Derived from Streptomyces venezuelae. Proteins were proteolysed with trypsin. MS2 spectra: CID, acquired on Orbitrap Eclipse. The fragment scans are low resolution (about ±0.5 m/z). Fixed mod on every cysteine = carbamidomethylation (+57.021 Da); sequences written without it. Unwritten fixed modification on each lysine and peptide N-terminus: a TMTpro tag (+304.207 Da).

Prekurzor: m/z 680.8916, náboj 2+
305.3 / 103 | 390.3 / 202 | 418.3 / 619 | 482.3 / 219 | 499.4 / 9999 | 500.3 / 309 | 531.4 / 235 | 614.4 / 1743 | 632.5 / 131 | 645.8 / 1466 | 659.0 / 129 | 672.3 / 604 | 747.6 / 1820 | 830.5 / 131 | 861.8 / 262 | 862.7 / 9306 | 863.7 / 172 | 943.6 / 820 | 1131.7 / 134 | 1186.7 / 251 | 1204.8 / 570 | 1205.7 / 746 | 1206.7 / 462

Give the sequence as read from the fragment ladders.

The precursor appears at m/z 680.8916 with charge 2+; its neutral mass is 1359.769 Da.

y ions read from the C-terminal end; the starting point is water plus a proton (19.018):
y? 499.4: +480.4 = unidentified residues
y? 614.4: +115.0 = D
y? 830.5: +216.1 = a gap consistent with D + T, or E + S
y? 943.6: +113.1 = L/I
Last y ion to MH+: 417.2 = L/I with the terminal +304.21

With a proton (1.007) as the starting point, the b ladder from the N-terminus reads:
b1 418.3: +417.3 = L/I with the terminal +304.21
b2 531.4: +113.1 = L/I
b3 632.5: +101.1 = T
b4 747.6: +115.1 = D
b5 862.7: +115.1 = D
b? 1186.7: +324.0 = unidentified residues
MH+ less water exceeds the last b ion by 156.1, corresponding to R

That gives LLTDD[324.0]R; these steps do not settle the rest. Mass does not tell L from I, so L stands for either.

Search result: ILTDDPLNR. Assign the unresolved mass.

PLN weighs 324.180, for the gap of 324.0.
Calculated mass 1359.768 Da; observed 1359.769 Da.

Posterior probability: 99%
Peaks accounted for: 499.4 [y4]; 614.4 [y5]; 830.5 [y7]; 943.6 [y8]; 418.3 [b1]; 531.4 [b2]; 632.5 [b3]; 747.6 [b4]; 862.7 [b5]; 1186.7 [b8]; 482.3 [y4-NH3]; 390.3 [a1]; 500.3 [y4 M+1]; 863.7 [b5 M+1]